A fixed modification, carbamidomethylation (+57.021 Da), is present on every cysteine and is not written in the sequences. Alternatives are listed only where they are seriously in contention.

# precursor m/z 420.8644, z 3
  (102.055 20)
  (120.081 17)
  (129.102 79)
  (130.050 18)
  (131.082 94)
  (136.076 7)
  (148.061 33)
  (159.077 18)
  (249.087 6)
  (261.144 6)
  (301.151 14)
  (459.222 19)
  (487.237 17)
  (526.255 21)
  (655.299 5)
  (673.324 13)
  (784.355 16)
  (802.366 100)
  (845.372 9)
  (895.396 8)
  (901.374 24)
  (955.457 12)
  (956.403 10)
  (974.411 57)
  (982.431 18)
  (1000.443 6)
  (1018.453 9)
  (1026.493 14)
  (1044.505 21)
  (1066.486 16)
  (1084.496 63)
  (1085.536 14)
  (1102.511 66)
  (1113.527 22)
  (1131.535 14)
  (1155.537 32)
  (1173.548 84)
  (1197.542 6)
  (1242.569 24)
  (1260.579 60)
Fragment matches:
mz,ion
148.061,y1 +E
261.144,y2 +L
655.299,y5 +E[Cation:Ca]KV
802.366,y6 +F
974.411,y8 +GD
1102.511,y9 +K
1173.548,y10 +A
159.077,b2 +SA
459.222,b5 +KGD
901.374,b8 +FE[Cation:Ca]K
1000.443,b9 +V
1113.527,b10 +L
130.050,y1-H2O
784.355,y6-H2O
956.403,y8-H2O
1084.496,y9-H2O
1155.537,y10-H2O
982.431,b9-H2O
131.082,a2
1085.536,a10
1260.579,precursor
301.151,internal KGD
102.055,imm. E
120.081,imm. F
Assignment: SAKGDFEKVLE, carrying a calcium ion in place of two protons (+37.947 Da) at an undetermined site, 0.90
Protein: Peptidyl-prolyl cis-trans isomerase FKBP5 (FKBP5, Q13451)
Location: 369-379
Protein's organism: Homo sapiens

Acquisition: The sample material stems from Homo sapiens. The study maps phosphorylation sites on recombinant human Sgk3 kinase purified from two expression hosts, insect Sf9 cells and human HEK 293T cells, to check stimulation loop, turn motif and hydrophobic motif phosphorylation. Each purified protein was digested with GluC and analysed by LC-MS/MS. Sample conditions: strain: HEK 293T cells (expression host); material: purified recombinant Sgk3 protein; extract: GluC digest. Proteins were proteolysed with Glu-C. Instrument used: Q Exactive. These are deconvoluted peaks, so an ion of higher charge, the precursor included, can appear at its 1+ m/z.